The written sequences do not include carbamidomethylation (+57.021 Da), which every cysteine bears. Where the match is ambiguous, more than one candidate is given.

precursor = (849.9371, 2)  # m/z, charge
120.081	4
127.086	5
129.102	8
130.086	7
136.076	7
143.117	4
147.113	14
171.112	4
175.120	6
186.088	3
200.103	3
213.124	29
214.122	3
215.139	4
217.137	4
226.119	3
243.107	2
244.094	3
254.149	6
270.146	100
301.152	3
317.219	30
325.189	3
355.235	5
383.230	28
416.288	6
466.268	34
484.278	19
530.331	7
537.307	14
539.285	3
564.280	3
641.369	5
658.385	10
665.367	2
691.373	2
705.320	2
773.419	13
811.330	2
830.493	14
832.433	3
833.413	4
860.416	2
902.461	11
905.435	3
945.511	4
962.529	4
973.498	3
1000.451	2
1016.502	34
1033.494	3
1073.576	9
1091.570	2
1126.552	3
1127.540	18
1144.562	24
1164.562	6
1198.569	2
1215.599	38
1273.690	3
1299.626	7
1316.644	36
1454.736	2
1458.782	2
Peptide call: [Formyl]-LAGLTAQNEDQNVGIK, 85%
Chemical formula: C71H119N21O27 | Monoisotopic mass: 1697.8584 Da | Precursor error: +0.7 ppm | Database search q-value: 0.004 | Observed mass: 1697.860 Da
Peak assignments:
120.081	4 "unassigned"
127.086	5 "unassigned"
129.102	8 "y_1-H2O"
130.086	7 "y_1-NH3"
136.076	7 "unassigned"
143.117	4 "internal GL-CO"
147.113	14 "y_1"
171.112	4 "internal GL"
175.120	6 "unassigned"
186.088	3 "unassigned"
200.103	3 "internal AQ"
213.124	29 "b_2"
214.122	3 "unassigned"
215.139	4 "internal LT"
217.137	4 "unassigned"
226.119	3 "unassigned"
243.107	2 "internal QN"
244.094	3 "internal NE"
254.149	6 "unassigned"
270.146	100 "b_3"
301.152	3 "internal TAQ"
317.219	30 "y_3"
325.189	3 "unassigned"
355.235	5 "a_4"
383.230	28 "b_4"
416.288	6 "y_4"
466.268	34 "b_5-H2O"
484.278	19 "b_5"
530.331	7 "y_5"
537.307	14 "b_6-H2O"
539.285	3 "unassigned"
564.280	3 "unassigned"
641.369	5 "y_6-NH3"
658.385	10 "y_6"
665.367	2 "b_7-H2O"
691.373	2 "unassigned"
705.320	2 "unassigned"
773.419	13 "y_7"
811.330	2 "unassigned"
830.493	14 "unassigned"
832.433	3 "unassigned"
833.413	4 "unassigned"
860.416	2 "unassigned"
902.461	11 "y_8"
905.435	3 "unassigned"
945.511	4 "unassigned"
962.529	4 "unassigned"
973.498	3 "unassigned"
1000.451	2 "unassigned"
1016.502	34 "y_9"
1033.494	3 "unassigned"
1073.576	9 "unassigned"
1091.570	2 "unassigned"
1126.552	3 "y_10-H2O"
1127.540	18 "y_10-NH3"
1144.562	24 "y_10"
1164.562	6 "unassigned"
1198.569	2 "y_11-NH3"
1215.599	38 "y_11"
1273.690	3 "unassigned"
1299.626	7 "y_12-NH3"
1316.644	36 "y_12"
1454.736	2 "unassigned"
1458.782	2 "unassigned"

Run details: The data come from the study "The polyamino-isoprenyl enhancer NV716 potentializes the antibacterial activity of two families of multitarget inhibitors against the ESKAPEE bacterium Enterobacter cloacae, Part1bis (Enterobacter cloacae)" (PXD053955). The specimen is from Enterobacter cloacae. Recorded for this sample: strain: ATCC 23355; material: cell lysate; extract: streptavidin enrichment of click-labelled proteins. Protein digestion was performed with trypsin. What were the spectra measured on? Q Exactive Plus. Note that fragments of known charge are reported as if singly charged.